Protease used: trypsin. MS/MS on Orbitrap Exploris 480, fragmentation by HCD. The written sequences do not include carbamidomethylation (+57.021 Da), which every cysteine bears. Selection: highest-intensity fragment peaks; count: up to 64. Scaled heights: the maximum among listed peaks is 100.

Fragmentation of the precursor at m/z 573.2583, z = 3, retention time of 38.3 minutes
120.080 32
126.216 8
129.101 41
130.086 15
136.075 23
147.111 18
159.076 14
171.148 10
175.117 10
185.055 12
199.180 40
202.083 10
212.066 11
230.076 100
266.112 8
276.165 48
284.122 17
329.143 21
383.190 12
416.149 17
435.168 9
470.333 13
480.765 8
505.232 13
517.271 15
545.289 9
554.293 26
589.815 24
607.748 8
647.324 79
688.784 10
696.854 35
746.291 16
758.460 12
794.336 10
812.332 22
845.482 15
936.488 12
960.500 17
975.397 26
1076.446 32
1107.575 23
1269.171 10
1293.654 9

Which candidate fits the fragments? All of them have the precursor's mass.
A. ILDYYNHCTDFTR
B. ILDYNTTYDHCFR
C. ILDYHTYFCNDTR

Answer: C
Matched b and y fragment ions: 4 for A, 3 for B and 8 for C.

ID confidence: confident, 99%
Fragment ions: y1 at 175.117, y2 at 276.165, y4 at 505.232, y6 at 812.332, y7 at 975.397, y8 at 1076.446, y10²⁺ at 688.784, y11²⁺ at 746.291, y12-NH3²⁺ at 794.336, a2 at 199.180, Imm-F at 120.080, Imm-Y at 136.075